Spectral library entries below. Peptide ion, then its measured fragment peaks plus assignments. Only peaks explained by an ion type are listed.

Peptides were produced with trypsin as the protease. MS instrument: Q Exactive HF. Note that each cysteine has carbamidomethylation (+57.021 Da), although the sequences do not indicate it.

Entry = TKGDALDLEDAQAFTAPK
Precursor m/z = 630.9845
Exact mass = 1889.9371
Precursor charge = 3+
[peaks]
120.08;12 (imm F)
129.10;100 (y1-H2O)
147.11;12 (y1)
159.08;6 (int DA-CO)
187.07;9 (int DA)
200.10;9 (int AQ)
201.12;13 (int LD-CO)
215.14;6 (int LE-CO)
226.15;12 (y2-H2O)
229.12;11 (int LD)
230.15;8 (b2)
243.13;10 (int LE)
244.09;6 (int GDA)
244.16;61 (y2)
270.14;6 (b3-NH3)
315.13;7 (int DAQ)
315.20;25 (y3)
351.18;6 (b7++)
358.16;9 (int DLE)
372.70;8 (y7-H2O++)
402.20;7 (b4)
416.25;17 (y4)
473.23;12 (b5)
529.75;8 (b10++)
563.32;36 (y5)
586.32;23 (b6)
634.35;65 (y6)
683.33;7 (b7-H2O)
701.34;68 (b7)
762.41;37 (y7)
796.41;5 (b8-H2O)
814.43;32 (b8)
833.45;16 (y8)
943.47;10 (b9)
948.47;37 (y9)
1058.50;18 (b10)
1077.52;12 (y10)
1129.53;8 (b11)
$$$$
Chance of being right: 0.99

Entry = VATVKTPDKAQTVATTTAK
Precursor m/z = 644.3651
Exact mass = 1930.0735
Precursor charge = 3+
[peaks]
129.10;86 (y1-H2O)
143.12;47 (a2)
147.11;28 (y1)
171.11;57 (b2)
200.10;30 (int AQ)
201.12;14 (y2-NH3)
218.15;25 (y2)
228.17;15 (int VK)
254.15;39 (b3-H2O)
272.16;47 (b3)
353.22;26 (b4-H2O)
371.23;21 (b4)
420.25;22 (y4)
497.29;21 (b10-H2O++)
521.29;28 (y5)
570.32;15 (b11++)
587.66;28 (y17+++)
588.00;56 (y17+++ 13C)
592.33;66 (y6)
600.37;18 (b6)
611.34;21 (y18+++)
638.36;59 (p-H2O+++)
638.69;100 (p-NH3+++)
666.36;58 (y13++)
666.86;67 (y13++ 13C)
691.40;45 (y7)
707.88;14 (y14-H2O++)
716.88;57 (y14++)
780.93;49 (y15++)
781.43;76 (y15++ 13C)
792.45;86 (y8)
830.47;21 (y16++)
830.97;30 (y16++ 13C)
871.98;15 (y17-H2O++)
880.99;40 (y17++)
881.49;80 (y17++ 13C)
903.48;16 (y9-NH3)
920.51;32 (y9)
991.54;30 (y10)
$$$$
Chance of being right: 0.99

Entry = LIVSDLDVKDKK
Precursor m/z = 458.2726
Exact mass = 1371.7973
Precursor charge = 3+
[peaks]
129.10;32 (y1-H2O)
130.09;6 (y1-NH3)
147.11;18 (y1)
185.16;14 (int IV-CO)
187.11;10 (y3-NH3++)
199.18;100 (a2)
213.16;4 (int IV)
227.17;29 (b2)
257.20;5 (y2-H2O)
275.21;25 (y2)
284.12;4 (int VSD-H2O)
302.13;11 (int VSD)
309.20;7 (y5++)
372.22;6 (y3-H2O)
390.23;8 (y3)
423.26;11 (y7++)
431.18;8 (int SDLD)
480.77;6 (y8++)
481.27;7 (y8++ 13C)
515.28;12 (y9-H2O++)
518.33;8 (y4)
524.29;48 (y9++)
564.81;8 (y10-H2O++)
565.32;11 (y10-H2O++ 13C)
573.82;81 (y10++)
617.40;11 (y5)
630.36;11 (y11++)
732.42;18 (y6)
845.51;11 (y7)
960.53;20 (y8)
1047.57;32 (y9)
$$$$
Chance of being right: 0.99